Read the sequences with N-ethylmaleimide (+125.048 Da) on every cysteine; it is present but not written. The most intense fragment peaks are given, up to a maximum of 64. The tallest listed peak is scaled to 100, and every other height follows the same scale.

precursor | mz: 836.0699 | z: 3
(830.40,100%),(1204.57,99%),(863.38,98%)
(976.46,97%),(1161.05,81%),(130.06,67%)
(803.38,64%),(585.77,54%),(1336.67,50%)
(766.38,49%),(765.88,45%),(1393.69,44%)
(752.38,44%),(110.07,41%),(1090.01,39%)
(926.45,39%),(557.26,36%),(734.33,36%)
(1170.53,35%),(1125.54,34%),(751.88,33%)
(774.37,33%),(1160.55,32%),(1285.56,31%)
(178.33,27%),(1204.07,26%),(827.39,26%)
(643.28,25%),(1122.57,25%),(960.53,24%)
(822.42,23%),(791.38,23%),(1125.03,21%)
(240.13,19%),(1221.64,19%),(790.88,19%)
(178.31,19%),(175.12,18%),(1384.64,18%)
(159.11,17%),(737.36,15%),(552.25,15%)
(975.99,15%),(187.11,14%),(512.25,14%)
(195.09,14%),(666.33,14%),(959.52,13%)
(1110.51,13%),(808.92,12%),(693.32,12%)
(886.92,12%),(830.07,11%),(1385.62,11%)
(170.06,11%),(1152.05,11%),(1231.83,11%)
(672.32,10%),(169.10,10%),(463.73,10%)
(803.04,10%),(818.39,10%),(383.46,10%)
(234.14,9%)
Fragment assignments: y1+ +R at 175.12, y5+ at 734.33, y6+ +E at 863.38, y7+ +L at 976.46, y8++ +H at 557.26, y9+ +G at 1170.53, y9++ at 585.77, y10+ +D at 1285.56, y10++ at 643.28, y11+ +V at 1384.64, y13++ +PV at 790.88, y18++ at 1125.03, y19++ +A at 1160.55, y20++ +S at 1204.07, y20+++ at 803.04, b2+ +VS at 187.11, b7+ at 827.39, b8+ +V at 926.45, b8++ at 463.73, b9++ +P at 512.25, b10+ +V at 1122.57, b11+ +V at 1221.64, b12+ +D at 1336.67, b13+ +G at 1393.69, b14++ +H at 765.88, b15++ +L at 822.42, y19-NH3++ at 1152.05, b2-H2O+ at 169.10, b3-H2O+ at 240.13, a2+ at 159.11, p-H2O+++ at 830.07, p-NH3+++ at 830.40, int GH at 195.09, H immonium at 110.07, b14++ isotope at 766.38, y18++ isotope at 1125.54, y19++ isotope at 1161.05
Suggested sequence: VSAACNRVPVVDGHLECMSIR (99%)
Mods: only the fixed ones
Molecular formula: C105H172N32O33S3
Monoisotopic mass: 2505.1927 Da
Precursor mass error: -1.9 ppm
Explained intensity: 65%
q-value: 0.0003

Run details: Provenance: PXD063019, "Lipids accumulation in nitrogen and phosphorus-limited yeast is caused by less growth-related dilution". Organisms in this study: Yarrowia lipolytica and Rhodotorula toruloides. Protease: trypsin. Fragmentation method: HCD.